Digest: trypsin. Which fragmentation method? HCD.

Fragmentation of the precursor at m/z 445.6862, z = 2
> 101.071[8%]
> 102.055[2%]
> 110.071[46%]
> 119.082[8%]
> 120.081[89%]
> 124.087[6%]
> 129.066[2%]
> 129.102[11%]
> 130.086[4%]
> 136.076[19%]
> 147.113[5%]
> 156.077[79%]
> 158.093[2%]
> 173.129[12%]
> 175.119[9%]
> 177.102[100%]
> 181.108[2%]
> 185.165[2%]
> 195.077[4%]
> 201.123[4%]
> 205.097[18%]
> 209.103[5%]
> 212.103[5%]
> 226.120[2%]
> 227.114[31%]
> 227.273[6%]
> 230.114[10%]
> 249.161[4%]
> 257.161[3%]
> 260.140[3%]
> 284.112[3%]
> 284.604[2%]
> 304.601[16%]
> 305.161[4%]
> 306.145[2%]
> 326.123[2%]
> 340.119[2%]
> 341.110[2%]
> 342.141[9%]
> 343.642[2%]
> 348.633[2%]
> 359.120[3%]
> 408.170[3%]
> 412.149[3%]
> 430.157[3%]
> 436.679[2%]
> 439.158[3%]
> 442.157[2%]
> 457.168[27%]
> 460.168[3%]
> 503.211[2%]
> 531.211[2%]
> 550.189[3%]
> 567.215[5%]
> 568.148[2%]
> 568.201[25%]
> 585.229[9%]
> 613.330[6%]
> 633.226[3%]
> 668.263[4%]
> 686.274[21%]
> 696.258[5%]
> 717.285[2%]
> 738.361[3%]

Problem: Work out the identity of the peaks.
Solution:
- y(1) +H, 156.077
- y(2) +A, 227.114
- y(3) +D, 342.141
- y(4) +D, 457.168
- y(5) +Q, 585.229
- y(6) +T, 686.274
- y(6)++, 343.642
- b(2) +GF, 205.097
- b(3) +T, 306.145
- y(2)-H2O, 209.103
- y(4)-H2O, 439.158
- y(5)-H2O, 567.215
- y(5)-NH3, 568.201
- y(5)-H2O++, 284.112
- y(5)-NH3++, 284.604
- y(6)-H2O, 668.263
- y(7)-H2O++, 408.170
- b(7)-H2O, 717.285
- a(2), 177.102
- p-H2O++, 436.679
- internal-TQ-H2O, 212.103
- internal-TQ, 230.114
- internal-QDD, 359.120
- internal-QDDA, 430.157
- internal-TQDD, 460.168
- immonium Q, 101.071
- immonium H, 110.071
- immonium F, 120.081

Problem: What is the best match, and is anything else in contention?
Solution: GFTQDDAH 99%

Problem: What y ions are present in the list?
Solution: y1, y2, y3, y4, y5 and y6.